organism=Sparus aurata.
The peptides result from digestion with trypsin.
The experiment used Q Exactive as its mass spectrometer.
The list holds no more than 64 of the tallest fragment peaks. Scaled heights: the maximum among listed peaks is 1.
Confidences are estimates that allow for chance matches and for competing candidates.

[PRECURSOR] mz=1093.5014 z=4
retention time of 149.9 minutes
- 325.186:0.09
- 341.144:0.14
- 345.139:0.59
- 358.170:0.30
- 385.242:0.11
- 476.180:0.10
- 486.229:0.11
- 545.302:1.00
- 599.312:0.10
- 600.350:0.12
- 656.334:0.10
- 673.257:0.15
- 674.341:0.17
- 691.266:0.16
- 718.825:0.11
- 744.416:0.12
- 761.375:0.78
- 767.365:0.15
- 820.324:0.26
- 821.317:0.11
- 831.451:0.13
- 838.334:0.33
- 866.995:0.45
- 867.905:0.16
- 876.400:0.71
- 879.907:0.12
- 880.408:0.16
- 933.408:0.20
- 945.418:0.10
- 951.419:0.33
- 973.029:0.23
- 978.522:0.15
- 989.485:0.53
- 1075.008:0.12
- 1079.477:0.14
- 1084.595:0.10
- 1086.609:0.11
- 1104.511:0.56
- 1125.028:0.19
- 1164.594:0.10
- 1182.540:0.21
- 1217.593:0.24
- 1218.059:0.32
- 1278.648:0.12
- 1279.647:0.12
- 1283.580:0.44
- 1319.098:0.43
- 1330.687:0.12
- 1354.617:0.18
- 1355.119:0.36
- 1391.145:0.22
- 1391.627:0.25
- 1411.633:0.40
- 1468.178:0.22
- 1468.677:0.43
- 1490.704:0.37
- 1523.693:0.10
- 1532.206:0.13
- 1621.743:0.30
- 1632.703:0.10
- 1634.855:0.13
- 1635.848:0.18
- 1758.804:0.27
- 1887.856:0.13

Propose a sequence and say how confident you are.
#1 TQDMGSAFIQTQQLNAAMADTFLEHMC[Carbamidomethyl]LLDIDSEPTTAR (high, 99%)

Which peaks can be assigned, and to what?
545.302: y5; 674.341: y6; 761.375: y7; 876.400: y8; 989.485: y9; 1104.511: y10; 1217.593: y11; 1330.687: y12; 1490.704: y13; 1621.743: y14; 1758.804: y15; 879.907: y15^2+; 1887.856: y16; 1125.028: y19^2+; 1182.540: y20^2+; 1218.059: y21^2+; 1283.580: y22^2+; 1319.098: y23^2+; 1354.617: y24^2+; 1411.633: y25^2+; 1468.178: y26^2+; 1532.206: y27^2+; 345.139: b3; 476.180: b4; 691.266: b7; 838.334: b8; 951.419: b9; 1079.477: b10; 656.334: y6-18; 1523.693: y27-17^2+; 673.257: b7-18; 820.324: b8-18; 821.317: b8-17; 933.408: b9-18; 358.170: int. QTQ; 486.229: int. QTQQ; 880.408: y15^2+ isotope; 1355.119: y24^2+ isotope; 1468.677: y26^2+ isotope

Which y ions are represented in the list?
y5, y6, y7, y8, y9, y10, y11, y12, y13, y14, y15, y16, y19, y20, y21, y22, y23, y24, y25, y26 and y27.

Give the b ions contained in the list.
b3, b4, b7, b8, b9 and b10.